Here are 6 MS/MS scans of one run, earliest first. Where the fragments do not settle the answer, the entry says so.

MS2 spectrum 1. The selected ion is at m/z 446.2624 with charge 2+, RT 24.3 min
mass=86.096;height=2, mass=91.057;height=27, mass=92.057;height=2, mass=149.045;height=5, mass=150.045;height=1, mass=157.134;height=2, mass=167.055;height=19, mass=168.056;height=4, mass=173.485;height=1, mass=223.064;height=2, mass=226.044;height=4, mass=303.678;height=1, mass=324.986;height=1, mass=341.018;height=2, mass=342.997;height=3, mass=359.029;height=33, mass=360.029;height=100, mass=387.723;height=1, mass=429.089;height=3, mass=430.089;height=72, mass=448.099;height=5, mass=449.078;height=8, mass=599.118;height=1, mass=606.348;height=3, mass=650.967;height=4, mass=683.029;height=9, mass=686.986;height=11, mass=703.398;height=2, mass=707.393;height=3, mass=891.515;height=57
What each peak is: 707.393 (y7); 606.348 (b6); 303.678 (b6^2); 703.398 (b7 +P); 387.723 (b8^2 +A); 157.134 (a2); 891.515 (precursor); 86.096 (imm. L/I)
Shortlist:
#1 ALARHGPAV - 90%
Formula: C39H66N14O10

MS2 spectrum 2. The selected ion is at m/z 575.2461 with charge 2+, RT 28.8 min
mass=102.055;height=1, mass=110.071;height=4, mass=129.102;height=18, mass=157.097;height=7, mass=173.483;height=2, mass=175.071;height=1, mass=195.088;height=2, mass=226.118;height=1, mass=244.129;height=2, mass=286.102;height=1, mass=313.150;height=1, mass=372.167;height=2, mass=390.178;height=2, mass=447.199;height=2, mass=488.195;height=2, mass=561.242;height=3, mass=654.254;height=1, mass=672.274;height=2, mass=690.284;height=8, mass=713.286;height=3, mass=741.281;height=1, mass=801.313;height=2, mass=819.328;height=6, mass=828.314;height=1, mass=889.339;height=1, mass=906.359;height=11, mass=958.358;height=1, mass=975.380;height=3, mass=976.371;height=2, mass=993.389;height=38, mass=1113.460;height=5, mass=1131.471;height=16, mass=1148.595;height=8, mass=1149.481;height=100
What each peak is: 390.178 (y3 +HSF); 447.199 (y4 +G); 561.242 (y5 +N); 690.284 (y6 +E); 819.328 (y7 +E); 906.359 (y8 +S); 993.389 (y9 +S); 157.097 (b2 +GV); 244.129 (b3 +S); 372.167 (y3-H2O); 672.274 (y6-H2O); 801.313 (y7-H2O); 889.339 (y8-NH3); 975.380 (y9-H2O); 976.371 (y9-NH3); 488.195 (y9-H2O^2); 226.118 (b3-H2O); 313.150 (b4-H2O); 129.102 (a2); 1149.481 (precursor); 175.071 (int SS); 195.088 (int GH); 102.055 (imm. E); 110.071 (imm. H)
Shortlist:
#1 GVSSEENGHSF - 99%
Formula: C47H68N14O20

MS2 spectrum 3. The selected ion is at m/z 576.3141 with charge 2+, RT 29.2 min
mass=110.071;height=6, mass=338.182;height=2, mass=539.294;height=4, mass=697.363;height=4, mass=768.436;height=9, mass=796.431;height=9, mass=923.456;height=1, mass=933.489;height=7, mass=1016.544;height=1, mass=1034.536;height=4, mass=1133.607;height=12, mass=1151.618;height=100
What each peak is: 539.294 (b5); 697.363 (b7 +TG); 796.431 (b8 +V); 933.489 (b9 +H); 1034.536 (b10 +T); 338.182 (y3-H2O); 768.436 (a8); 1151.618 (precursor); 110.071 (imm. H)
Shortlist:
#1 RVAPDTGVHTV - 99%
Formula: C49H82N16O16

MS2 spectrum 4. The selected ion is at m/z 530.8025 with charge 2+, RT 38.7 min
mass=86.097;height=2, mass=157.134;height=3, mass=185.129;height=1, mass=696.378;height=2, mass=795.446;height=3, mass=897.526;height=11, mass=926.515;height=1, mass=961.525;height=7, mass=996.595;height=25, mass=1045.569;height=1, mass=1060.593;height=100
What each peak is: 185.129 (b2 +AL); 157.134 (a2); 1060.593 (precursor); 86.097 (imm. L/I)
Shortlist:
#1 ALADRM(+15.99)LRV - 45%
#2 anything else - 55%

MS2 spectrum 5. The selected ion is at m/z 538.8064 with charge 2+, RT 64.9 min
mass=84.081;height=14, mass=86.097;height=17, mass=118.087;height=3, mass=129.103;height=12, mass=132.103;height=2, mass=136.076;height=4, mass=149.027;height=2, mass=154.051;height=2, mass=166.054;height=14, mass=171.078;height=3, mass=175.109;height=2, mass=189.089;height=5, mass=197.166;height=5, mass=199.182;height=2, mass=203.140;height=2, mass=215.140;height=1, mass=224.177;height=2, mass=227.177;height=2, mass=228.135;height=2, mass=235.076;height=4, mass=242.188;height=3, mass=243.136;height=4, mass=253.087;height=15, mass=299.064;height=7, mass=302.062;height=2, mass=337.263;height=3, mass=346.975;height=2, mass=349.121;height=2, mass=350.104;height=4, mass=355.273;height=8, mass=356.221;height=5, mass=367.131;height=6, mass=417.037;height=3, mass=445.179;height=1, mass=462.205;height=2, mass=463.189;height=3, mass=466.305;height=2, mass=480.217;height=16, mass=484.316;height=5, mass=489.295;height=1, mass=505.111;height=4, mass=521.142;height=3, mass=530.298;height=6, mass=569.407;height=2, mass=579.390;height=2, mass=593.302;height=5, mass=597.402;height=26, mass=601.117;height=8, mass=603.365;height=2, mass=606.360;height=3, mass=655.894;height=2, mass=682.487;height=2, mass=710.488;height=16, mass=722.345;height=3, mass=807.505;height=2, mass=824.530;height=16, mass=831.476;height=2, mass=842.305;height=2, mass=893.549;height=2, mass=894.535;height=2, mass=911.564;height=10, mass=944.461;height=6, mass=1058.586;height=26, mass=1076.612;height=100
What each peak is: 166.054 (y1 +M(+15.99)); 253.087 (y2 +S); 367.131 (y3 +N); 480.217 (y4 +L); 593.302 (y5 +I); 722.345 (y6 +E); 242.188 (b2 +KL); 355.273 (b3 +I); 484.316 (b4 +E); 597.402 (b5 +I); 710.488 (b6 +L); 824.530 (b7 +N); 911.564 (b8 +S); 189.089 (y2-CH4SO); 235.076 (y2-H2O); 349.121 (y3-H2O); 350.104 (y3-NH3); 462.205 (y4-H2O); 463.189 (y4-NH3); 224.177 (b2-H2O); 337.263 (b3-H2O); 466.305 (b4-H2O); 579.390 (b5-H2O); 807.505 (b7-NH3); 893.549 (b8-H2O); 894.535 (b8-NH3); 569.407 (a5); 682.487 (a6); 530.298 (precursor-NH3^2); 1076.612 (precursor); 199.182 (int LI-CO); 215.140 (int IE-CO); 227.177 (int LI); 228.135 (int LN); 243.136 (int IE); 356.221 (int LIE); 84.081 (imm. K-NH3); 86.097 (imm. L/I)
Shortlist:
#1 KLIEILNSM(+15.99) - 99%
Formula: C47H85N11O15S

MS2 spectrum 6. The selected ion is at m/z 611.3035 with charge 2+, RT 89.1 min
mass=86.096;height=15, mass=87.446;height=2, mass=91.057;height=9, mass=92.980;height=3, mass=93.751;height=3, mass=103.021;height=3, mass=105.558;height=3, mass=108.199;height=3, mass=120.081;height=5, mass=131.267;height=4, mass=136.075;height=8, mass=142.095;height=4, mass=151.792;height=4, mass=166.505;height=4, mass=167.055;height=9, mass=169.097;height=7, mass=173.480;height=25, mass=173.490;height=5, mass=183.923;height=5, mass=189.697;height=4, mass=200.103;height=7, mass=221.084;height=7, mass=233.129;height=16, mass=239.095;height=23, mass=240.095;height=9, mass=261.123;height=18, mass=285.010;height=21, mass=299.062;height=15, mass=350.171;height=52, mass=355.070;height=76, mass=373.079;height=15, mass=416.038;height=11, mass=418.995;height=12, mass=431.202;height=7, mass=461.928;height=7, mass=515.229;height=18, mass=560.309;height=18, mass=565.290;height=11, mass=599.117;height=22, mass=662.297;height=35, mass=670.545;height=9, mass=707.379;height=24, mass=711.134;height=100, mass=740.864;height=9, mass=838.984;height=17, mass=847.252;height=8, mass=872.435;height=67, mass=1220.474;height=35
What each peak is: 350.171 (y3 +PYA); 560.309 (y5 +PL); 707.379 (y6 +F); 200.103 (b2 +AQ); 515.229 (b5 +M(+15.99)PA); 662.297 (b6 +F); 872.435 (b8 +PL); 86.096 (imm. L/I); 120.081 (imm. F); 136.075 (imm. Y)
Shortlist:
#1 AQM(+15.99)PAFPLPYA - 90%
Formula: C58H84N12O15S

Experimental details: Sampled organism(s): Homo sapiens. The sample: run type: fraction series; strain: SK-N-MC expressing HLA-A*02:01; material: cells; health: Ewing sarcoma; treatment: untreated; extract: HLA class I peptides (bb7.2 immunoprecipitation); fraction: 1. These are peptides measured without any protease digest. The instrument was Orbitrap Fusion.